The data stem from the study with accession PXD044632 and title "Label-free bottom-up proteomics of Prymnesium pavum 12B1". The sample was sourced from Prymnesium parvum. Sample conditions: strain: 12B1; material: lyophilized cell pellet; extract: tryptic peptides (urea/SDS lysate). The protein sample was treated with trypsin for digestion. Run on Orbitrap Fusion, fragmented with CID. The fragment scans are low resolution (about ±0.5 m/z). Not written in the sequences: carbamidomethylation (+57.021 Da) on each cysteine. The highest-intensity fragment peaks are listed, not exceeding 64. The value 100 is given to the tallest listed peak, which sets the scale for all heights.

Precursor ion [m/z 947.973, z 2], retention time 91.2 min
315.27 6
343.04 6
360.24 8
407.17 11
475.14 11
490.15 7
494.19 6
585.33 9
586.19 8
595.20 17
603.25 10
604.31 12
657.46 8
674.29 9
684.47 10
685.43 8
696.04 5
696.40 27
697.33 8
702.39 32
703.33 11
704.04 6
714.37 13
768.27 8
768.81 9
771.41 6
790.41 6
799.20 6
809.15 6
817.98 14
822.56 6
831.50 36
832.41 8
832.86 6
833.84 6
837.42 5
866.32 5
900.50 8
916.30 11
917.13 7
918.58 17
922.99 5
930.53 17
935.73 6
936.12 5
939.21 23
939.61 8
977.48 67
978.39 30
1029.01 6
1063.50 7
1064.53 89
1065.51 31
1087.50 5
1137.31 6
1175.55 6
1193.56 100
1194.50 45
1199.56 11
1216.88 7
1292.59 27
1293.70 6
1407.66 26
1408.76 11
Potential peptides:
1. LFVQDVESPALTTSMEK | high, 99%
PTMs: none; Elemental formula: C83H135N19O29S; Protein match: EF-hand domain-containing protein (AB1Y20_016585, A0AB34IBS7); Measured neutral mass: 1893.931 Da; Residues the ladder does not order: L1-F2, P9-L11, M15-K17
Ions assigned: 1193.56: y11, 1064.53: y10, 977.48: y9, 1194.50: y11 isotope, 831.50: b7, 702.39: b6, 1065.51: y10 isotope, 978.39: y9 isotope, 696.40: y6, 1292.59: y12, 1407.66: y13, 939.21: p-H2O^2+, 595.20: y5, 918.58: b8, 817.98: y15^2+, 703.33: b6 isotope, 1199.56: b11, 1408.76: y13 isotope, 407.17: y3, 603.25: b5, 684.47: b6-H2O, 768.81: y14^2+, 585.33: b5-H2O, 674.29: a6, 900.50: b8-H2O, 360.24: b3, 697.33: y6 isotope, 832.41: b7 isotope, 1293.70: y12 isotope, 1175.55: y11-H2O, 494.19: y4